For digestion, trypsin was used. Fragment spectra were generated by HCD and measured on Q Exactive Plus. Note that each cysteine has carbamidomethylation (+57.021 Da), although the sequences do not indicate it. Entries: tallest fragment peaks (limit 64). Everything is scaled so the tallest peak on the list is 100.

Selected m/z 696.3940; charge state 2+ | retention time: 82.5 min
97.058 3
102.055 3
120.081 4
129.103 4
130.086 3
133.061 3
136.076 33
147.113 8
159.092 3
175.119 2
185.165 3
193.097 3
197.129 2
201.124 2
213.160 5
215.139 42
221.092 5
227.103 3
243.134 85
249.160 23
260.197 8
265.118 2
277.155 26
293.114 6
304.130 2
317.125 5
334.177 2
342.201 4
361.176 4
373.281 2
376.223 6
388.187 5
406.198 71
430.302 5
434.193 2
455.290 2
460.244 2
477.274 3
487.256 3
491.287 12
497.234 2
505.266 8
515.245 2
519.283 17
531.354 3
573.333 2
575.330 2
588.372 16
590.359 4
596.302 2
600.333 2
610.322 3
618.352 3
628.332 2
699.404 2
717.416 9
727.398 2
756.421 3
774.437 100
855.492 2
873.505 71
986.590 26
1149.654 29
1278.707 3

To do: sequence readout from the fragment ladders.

The neutral mass calculated from the precursor m/z 696.3940 and charge 2+ is 1390.773 Da.

y series, C-terminal end first, starting from the mass of water plus a proton (19.018):
y1 147.113: +128.095 = K
y2 260.197: +113.084 = L/I
y3 373.281: +113.084 = L/I
y4 430.302: +57.021 = G
y5 531.354: +101.052 = T
y6 588.372: +57.018 = G
y7 717.416: +129.044 = E
y8 774.437: +57.021 = G
y9 873.505: +99.068 = V
y10 986.590: +113.085 = L/I
y11 1149.654: +163.064 = Y
y12 1278.707: +129.053 = E
From the final y ion to the full peptide (MH+): 113.07 = L/I

The b series is read from the N-terminus and starts from a proton (1.007):
b2 243.134: +242.127 = a gap, perhaps E + L/I, or K + N
b3 406.198: +163.064 = Y
b4 519.283: +113.085 = L/I
b5 618.352: +99.069 = V

The matched peptide reads LEYLVGEGTGLLK and has a calculated mass of 1390.771 Da. The masses do not tell L from I, so that choice is not read from the ladders.

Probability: 0.99
Interpreted peaks: y1 (147.113); y2 (260.197); y3 (373.281); y4 (430.302); y5 (531.354); y6 (588.372); y7 (717.416); y8 (774.437); y9 (873.505); y10 (986.590); y11 (1149.654); y11^2+ (575.330); y12 (1278.707); b2 (243.134); b3 (406.198); b4 (519.283); b5 (618.352); y1-H2O (129.103); y1-NH3 (130.086); y7-H2O (699.404); y8-H2O (756.421); y9-H2O (855.492); b3-H2O (388.187); a2 (215.139); a4 (491.287); a5 (590.359); internal-LV-CO (185.165); internal-LV (213.160); internal-YL-CO (249.160); internal-EY-CO (265.118); internal-YL (277.155); internal-EY (293.114); internal-YLV (376.223); internal-EYLV (505.266); imm E (102.055); imm Y (136.076)